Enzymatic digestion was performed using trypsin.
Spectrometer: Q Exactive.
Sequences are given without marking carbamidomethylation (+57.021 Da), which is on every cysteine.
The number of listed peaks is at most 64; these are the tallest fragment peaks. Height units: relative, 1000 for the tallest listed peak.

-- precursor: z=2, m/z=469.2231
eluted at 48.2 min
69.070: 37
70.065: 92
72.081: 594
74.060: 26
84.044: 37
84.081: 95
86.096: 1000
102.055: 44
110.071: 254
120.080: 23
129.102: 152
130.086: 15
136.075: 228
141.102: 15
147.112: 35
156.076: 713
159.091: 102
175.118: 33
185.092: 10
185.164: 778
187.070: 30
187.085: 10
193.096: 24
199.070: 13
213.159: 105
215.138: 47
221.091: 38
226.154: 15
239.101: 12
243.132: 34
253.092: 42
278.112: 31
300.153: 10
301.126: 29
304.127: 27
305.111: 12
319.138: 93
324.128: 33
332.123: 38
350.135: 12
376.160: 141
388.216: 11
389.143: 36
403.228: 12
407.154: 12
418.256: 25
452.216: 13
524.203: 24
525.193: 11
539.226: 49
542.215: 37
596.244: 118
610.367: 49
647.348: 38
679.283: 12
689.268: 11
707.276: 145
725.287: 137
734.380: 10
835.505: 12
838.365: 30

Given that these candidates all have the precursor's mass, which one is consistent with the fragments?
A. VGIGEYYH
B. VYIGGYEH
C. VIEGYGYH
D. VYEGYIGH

Candidate C, VIEGYGYH.

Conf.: 0.99
Fragment matches: 86.096: immonium L/I, 185.164: a2, 156.076: y1, 72.081: immonium V, 110.071: immonium H, 136.075: immonium Y, 707.276: y6-H2O, 376.160: y3, 725.287: y6, 596.244: y5, 213.159: b2, 319.138: y2, 539.226: y4, 215.138: IE-CO internal, 102.055: immonium E, 332.123: EGY-H2O internal, 221.091: GY internal, 84.044: immonium E-H2O, 243.132: IE internal, 278.112: GYG internal, 838.365: y7, 187.070: EG internal, 301.126: y2-H2O, 193.096: GY-CO internal, 407.154: EGYG internal, 350.135: EGY internal, 300.153: IEG internal